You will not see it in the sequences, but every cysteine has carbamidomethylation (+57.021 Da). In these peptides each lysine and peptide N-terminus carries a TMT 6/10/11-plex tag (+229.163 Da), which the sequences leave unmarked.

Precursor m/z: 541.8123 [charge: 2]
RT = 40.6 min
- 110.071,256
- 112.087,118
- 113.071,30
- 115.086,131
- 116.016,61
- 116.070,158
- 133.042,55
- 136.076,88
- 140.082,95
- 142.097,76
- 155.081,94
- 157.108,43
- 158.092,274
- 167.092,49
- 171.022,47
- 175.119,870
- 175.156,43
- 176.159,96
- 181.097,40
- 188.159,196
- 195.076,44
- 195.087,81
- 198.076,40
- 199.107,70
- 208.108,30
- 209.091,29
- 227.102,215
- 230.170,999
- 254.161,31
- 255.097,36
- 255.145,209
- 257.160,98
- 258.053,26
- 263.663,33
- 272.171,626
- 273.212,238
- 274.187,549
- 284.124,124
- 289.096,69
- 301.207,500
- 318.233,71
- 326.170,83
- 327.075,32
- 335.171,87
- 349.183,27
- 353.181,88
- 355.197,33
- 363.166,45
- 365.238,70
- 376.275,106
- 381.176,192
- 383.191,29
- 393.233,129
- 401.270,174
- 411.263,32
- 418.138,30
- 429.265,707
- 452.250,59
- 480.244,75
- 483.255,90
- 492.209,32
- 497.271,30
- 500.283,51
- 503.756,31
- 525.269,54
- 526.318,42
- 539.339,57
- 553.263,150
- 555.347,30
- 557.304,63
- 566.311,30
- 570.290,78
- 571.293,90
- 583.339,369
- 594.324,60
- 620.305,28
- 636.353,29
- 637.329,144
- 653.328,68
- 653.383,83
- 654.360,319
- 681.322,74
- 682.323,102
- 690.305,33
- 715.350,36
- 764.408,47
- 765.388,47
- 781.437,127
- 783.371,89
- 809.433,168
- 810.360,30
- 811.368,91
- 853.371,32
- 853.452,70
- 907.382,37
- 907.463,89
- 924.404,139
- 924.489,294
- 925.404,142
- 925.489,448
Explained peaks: 175.119 y1 +R | 274.187 y2 +V | 500.283 y4 +PE | 557.304 y5 +G | 654.360 y6 +P | 301.207 b1 +A | 429.265 b2 +Q | 526.318 b3 +P | 583.339 b4 +G | 809.433 b6 +PE | 157.108 y1-18 | 158.092 y1-17 | 257.160 y2-17 | 483.255 y4-17 | 637.329 y6-17 | 764.408 y7-18 | 765.388 y7-17 | 566.311 b4-17 | 273.212 a1 | 401.270 a2 | 555.347 a4 | 781.437 a6 | 284.124 int GPE | 326.170 int PEV | 381.176 int PGPE | 383.191 int GPEV | 480.244 int PGPEV | 112.087 imm. R-17 | 230.170 cleaved tag
Plausible peptides:
- AQPGPEVR	0.99
Mods: only the fixed ones
Precursor error: +1.6 ppm
Backbone bonds with an ion: 6 of 7
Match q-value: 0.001
Protein's organism: Homo sapiens
Measured neutral mass: 1081.610 Da
Stretches of unproven order: P5-E6

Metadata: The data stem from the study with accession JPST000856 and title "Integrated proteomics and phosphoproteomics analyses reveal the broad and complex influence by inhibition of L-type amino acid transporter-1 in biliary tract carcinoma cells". Species of origin: Homo sapiens. Four biliary tract cancer cell lines were treated with the LAT1-specific inhibitor JPH203 to examine changes in protein expression and phosphorylation signalling. Treated and control samples of each cell line were labelled with tandem mass tags and analysed as whole proteome and as IMAC-enriched phosphoproteome, each labelled set split into several fractions. Sample conditions: strain: KKU-100; material: biliary tract cancer cells; extract: whole proteome. Peptides were generated by digestion with trypsin. Measurements were performed with Q Exactive as the instrument.